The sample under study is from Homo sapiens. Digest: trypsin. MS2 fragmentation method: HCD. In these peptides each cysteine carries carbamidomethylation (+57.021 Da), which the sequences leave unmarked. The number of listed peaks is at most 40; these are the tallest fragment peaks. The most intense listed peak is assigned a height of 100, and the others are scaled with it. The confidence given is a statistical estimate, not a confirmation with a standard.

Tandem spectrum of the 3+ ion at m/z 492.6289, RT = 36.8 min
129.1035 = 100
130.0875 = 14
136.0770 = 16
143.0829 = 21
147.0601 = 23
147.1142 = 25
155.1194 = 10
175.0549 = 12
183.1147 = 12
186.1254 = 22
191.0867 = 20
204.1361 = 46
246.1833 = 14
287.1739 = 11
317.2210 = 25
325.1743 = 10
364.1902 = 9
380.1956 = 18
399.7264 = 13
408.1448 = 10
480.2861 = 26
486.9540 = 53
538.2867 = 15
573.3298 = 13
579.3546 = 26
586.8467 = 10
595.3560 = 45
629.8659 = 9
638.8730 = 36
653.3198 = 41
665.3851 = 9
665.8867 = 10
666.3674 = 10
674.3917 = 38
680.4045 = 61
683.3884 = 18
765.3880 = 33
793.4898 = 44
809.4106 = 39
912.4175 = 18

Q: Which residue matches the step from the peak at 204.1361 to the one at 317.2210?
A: Observed difference: 113.0849. Matching residue: leucine or isoleucine (L/I). Residue mass: 113.0841.

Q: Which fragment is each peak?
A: [(147.1142, "y(1)"), (204.1361, "y(2)"), (317.2210, "y(3)"), (480.2861, "y(4)"), (579.3546, "y(5)"), (680.4045, "y(6)"), (793.4898, "y(7)"), (595.3560, "y(11)^2"), (638.8730, "y(12)^2"), (674.3917, "y(13)^2"), (287.1739, "b(3)"), (683.3884, "b(7)"), (665.3851, "b(13)^2"), (129.1035, "y(1)-H2O"), (130.0875, "y(1)-NH3"), (186.1254, "y(2)-H2O"), (586.8467, "y(11)-NH3^2"), (629.8659, "y(12)-H2O^2"), (183.1147, "b(2)-NH3"), (666.3674, "b(7)-NH3"), (486.9540, "precursor-NH3^3"), (364.1902, "int. TVY"), (136.0770, "Imm-Y"), (665.8867, "b(13)^2 iso1")]

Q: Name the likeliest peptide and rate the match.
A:
- KASPNGKLTVYLGK [very high]

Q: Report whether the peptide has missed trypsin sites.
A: Missed cleavage count: 2; located after K1 and K7.

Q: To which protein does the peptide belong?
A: Beta-arrestin-1 (ARRB1, P49407), residues 11 to 24.

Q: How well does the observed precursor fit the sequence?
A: The theoretical m/z is 492.6242, which gives an error of +9.5 ppm.